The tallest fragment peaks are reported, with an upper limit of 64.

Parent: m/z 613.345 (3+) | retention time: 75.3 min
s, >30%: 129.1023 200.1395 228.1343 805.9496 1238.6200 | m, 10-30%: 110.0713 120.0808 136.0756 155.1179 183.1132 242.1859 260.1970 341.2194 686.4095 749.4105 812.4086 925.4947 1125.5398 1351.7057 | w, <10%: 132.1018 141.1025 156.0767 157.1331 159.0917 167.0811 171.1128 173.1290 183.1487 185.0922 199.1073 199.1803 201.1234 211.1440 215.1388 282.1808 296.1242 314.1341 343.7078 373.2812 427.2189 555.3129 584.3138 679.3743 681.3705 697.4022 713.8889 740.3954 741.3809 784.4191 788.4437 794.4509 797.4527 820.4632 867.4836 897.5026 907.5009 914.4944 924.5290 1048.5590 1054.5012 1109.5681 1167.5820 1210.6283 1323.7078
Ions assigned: y1 = 132.1018, y2 = 260.1970, y3 = 373.2812, y6 = 686.4095, y6^2+ = 343.7078, y8 = 914.4944, y13^2+ = 713.8889, y14^2+ = 749.4105, y15^2+ = 805.9496, b2 = 228.1343, b3 = 341.2194, b9 = 924.5290, y2-18 = 242.1859, b9-17 = 907.5009, a2 = 200.1395, internal-PS-18 = 167.0811, internal-GL = 171.1128, internal-PS = 185.0922, internal-PSE-18 = 296.1242, internal-PSE = 314.1341, internal-PSEL = 427.2189, internal-PSELK = 555.3129
Leading candidate: NLLAGLRGEPMPSELKL (99%)
Mods: none
Theoretical neutral mass: 1837.0132 Da
Explained intensity: 46%
Backbone bonds with an ion: 8 of 16
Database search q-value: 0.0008
Source protein: Glyoxylate reductase/hydroxypyruvate reductase (GRHPR, Q9UBQ7)
Position in protein: 312-328
Measured neutral mass: 1837.013 Da
Order taken from the database: N1-L2, G5-E9, P10-M11, P12-E14

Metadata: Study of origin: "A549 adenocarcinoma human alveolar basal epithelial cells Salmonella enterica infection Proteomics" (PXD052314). Organisms in this study: Escherichia coli and Homo sapiens. The study asks whether proteasome-derived peptides act as antimicrobial defense peptides and how proteasome composition changes during bacterial infection. A549 lung epithelial cells were infected with Salmonella enterica for 1 or 4 hours in triplicate and analysed by whole-cell shotgun proteomics, peptidomics of proteasome-derived peptides (MAPP) and proteasome pull-down proteomics. Conditions of this sample: strain: A549; material: cells. Keep in mind that nobody digested this sample with a protease before measuring it. Instrument and fragmentation method: Orbitrap Exploris 480, HCD.